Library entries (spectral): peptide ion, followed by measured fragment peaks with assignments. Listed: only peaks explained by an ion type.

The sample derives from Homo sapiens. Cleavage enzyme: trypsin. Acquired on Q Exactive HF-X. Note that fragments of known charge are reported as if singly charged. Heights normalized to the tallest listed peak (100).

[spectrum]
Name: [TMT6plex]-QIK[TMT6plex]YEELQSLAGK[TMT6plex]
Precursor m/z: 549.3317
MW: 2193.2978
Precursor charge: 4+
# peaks
101.071  6 <immonium Q>
102.055  5 <immonium E>
136.076  9 <immonium Y>
173.129  7 <SL-28 internal>
201.124  2 <SL internal>
230.171  26 <whole tag>
293.114  2 <YE internal>
330.235  3 <a1>
358.230  11 <b1>
376.277  12 <y1>
433.298  52 <y2>
471.314  3 <b2>
504.336  53 <y3>
617.421  5 <y4>
704.453  8 <y5>
800.578  2 <a3>
828.573  28 <b3>
963.642  5 <a4>
991.637  15 <b4>
1092.686  10 <a5>
1120.680  41 <b5>
1221.728  28 <a6>
1231.708  2 <b6-18>
1249.723  100 <b6>
1334.812  11 <a7>
1362.808  28 <b7>
1462.872  6 <a8>
1490.867  19 <b8>
1549.906  3 <a9>
1559.888  16 <b9-18>
1577.897  5 <b9>
P(correct): 99%

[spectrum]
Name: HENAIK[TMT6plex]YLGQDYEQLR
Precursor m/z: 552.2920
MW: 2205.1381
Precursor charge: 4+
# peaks
101.071  8 <immonium Q>
102.055  5 <immonium E>
110.072  66 <immonium H>
136.076  91 <immonium Y>
158.093  8 <y1-17>
175.120  28 <y1>
186.088  7 <NA internal>
230.171  64 <whole tag>
239.115  14 <a2>
249.099  8 <b2-18>
267.110  36 <b2>
271.174  7 <y2-17>
288.204  8 <y2>
363.142  12 <b3-18>
381.153  9 <b3>
399.237  5 <y3-17>
416.263  23 <y3>
452.190  25 <b4>
493.336  5 <K[TMT6plex]Y-28 internal>
521.330  6 <K[TMT6plex]Y internal>
527.296  5 <y4-18>
537.278  4 <a5>
545.306  34 <y4>
565.275  6 <b5>
656.431  16 <NAIK[TMT6plex] internal>
708.370  26 <y5>
823.398  22 <y6>
922.534  100 <b6>
991.453  4 <y8-17>
1008.478  11 <y8>
1057.603  16 <a7>
1085.598  29 <b7>
P(correct): 99%

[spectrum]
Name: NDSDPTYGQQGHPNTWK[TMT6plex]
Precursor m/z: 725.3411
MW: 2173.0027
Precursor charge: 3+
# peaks
101.071  7 <immonium Q>
110.072  20 <immonium H>
136.076  12 <immonium Y>
167.093  4 <GH-28 internal>
171.113  12 <PT-28 internal>
181.098  10 <PT-18 internal>
185.056  15 <DS-18 internal>
186.088  3 <GQ internal>
195.088  5 <GH internal>
199.108  11 <PT internal>
202.083  21 <a2>
203.067  4 <DS internal>
212.067  5 <b2-18>
212.104  5 <PN internal>
213.051  11 <b2-17>
230.078  42 <b2>
230.171  41 <whole tag>
235.120  5 <HP internal>
299.100  5 <b3-18>
300.084  10 <b3-17>
314.147  3 <GQQ internal>
317.110  4 <b3>
323.147  4 <QGH internal>
349.151  4 <YGQ internal>
376.277  35 <y1>
414.126  4 <b4-18>
432.138  4 <b4>
562.357  16 <y2>
663.405  14 <y3>
777.448  11 <y4>
856.492  4 <y5-18>
857.479  5 <y5-17>
874.502  100 <y5>
1011.561  4 <y6>
1068.583  9 <y7>
1196.641  4 <y8>
1381.721  16 <y10>
1544.784  11 <y11>
P(correct): 99%

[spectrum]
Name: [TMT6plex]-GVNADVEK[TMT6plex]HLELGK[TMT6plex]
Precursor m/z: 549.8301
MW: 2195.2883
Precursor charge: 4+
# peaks
102.055  7 <immonium E>
110.071  53 <immonium H>
230.171  100 <whole tag>
376.276  48 <y1>
386.261  9 <b2>
433.298  21 <y2>
500.304  14 <b3>
546.382  20 <y3>
571.341  7 <b4>
657.415  5 <y4-18>
675.425  17 <y4>
686.369  31 <b5>
785.437  5 <b6>
788.511  8 <y5>
1243.745  15 <a8>
1271.737  45 <b8>
1380.802  9 <a9>
1408.799  7 <b9>
P(correct): 99%